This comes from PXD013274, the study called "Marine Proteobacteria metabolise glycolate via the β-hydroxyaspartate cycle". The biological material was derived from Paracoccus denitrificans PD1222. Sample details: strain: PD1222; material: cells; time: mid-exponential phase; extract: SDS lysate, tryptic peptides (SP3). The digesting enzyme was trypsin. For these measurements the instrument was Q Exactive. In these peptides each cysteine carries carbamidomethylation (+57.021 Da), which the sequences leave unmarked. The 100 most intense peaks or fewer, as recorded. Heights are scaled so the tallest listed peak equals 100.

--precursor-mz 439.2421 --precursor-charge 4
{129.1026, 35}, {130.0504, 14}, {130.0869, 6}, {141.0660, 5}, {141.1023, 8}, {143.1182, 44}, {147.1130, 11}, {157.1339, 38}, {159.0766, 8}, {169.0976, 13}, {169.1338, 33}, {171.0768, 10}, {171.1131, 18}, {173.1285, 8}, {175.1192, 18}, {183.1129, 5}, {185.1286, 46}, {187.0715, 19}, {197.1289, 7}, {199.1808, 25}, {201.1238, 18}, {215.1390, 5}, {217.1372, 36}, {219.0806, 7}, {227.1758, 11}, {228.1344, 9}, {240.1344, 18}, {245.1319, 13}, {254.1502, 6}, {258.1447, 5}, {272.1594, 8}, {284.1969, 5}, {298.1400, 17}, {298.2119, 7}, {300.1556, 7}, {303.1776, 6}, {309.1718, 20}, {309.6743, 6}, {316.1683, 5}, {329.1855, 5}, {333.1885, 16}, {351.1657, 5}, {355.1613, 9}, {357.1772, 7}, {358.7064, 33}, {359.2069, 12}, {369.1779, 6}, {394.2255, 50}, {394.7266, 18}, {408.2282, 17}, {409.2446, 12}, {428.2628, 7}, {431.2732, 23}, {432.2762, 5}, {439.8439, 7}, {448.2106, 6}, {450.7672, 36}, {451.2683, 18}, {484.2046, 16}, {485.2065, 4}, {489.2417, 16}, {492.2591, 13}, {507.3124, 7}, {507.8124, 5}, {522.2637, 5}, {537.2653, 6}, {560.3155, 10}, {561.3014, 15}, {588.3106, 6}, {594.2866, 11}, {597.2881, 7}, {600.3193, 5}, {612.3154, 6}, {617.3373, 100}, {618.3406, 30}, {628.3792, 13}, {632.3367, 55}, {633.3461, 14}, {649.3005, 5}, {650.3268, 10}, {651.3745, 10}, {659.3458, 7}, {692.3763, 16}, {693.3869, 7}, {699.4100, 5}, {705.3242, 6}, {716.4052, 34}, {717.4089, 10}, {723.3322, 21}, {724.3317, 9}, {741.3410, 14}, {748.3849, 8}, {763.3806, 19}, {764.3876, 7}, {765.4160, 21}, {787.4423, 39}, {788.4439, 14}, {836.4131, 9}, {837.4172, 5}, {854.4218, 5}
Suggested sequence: EKPAEGEIIAVGEGARK - very strong
Modifications: none
Elemental formula: C75H128N22O26
Theoretical neutral mass: 1752.9370 Da
Share of listed intensity explained: 49%
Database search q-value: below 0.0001
Precursor neutral mass: 1752.939 Da
Fragment matches:
y1-H2O+	129.1026
y1-NH3+	130.0869
y1+	147.1130
b3-H2O++	169.0976
b2-H2O+	240.1344
b2+	258.1447
int(IAV)	284.1969
b6-NH3++	298.1400
int(IIA)	298.2119
int(GEI)	300.1556
y6++	309.1718
y6++ isotope	309.6743
int(PAEG)	355.1613
y7++	358.7064
y7++ isotope	359.2069
y8++	394.2255
y8++ isotope	394.7266
b4-H2O+	408.2282
y4+	431.2732
y4+ isotope	432.2762
y9++	450.7672
y9++ isotope	451.2683
int(PAEGE)	484.2046
int(PAEGE) isotope	485.2065
y10++	507.3124
y10++ isotope	507.8124
b5-H2O+	537.2653
y5+	560.3155
b6-H2O+	594.2866
int(PAEGEI)	597.2881
y6+	617.3373
y6+ isotope	618.3406
y7+	716.4052
y7+ isotope	717.4089
b7-H2O+	723.3322
b7-H2O+ isotope	724.3317
b7+	741.3410
y8+	787.4423
y8+ isotope	788.4439
b8-H2O+	836.4131
b8-H2O+ isotope	837.4172
b8+	854.4218
Looks chimeric with: LNEIYVK (2+), giving b2+ 228.1344, b3+ 357.1772, y3+ 409.2446, y5+ 651.3745, y6+ 765.4160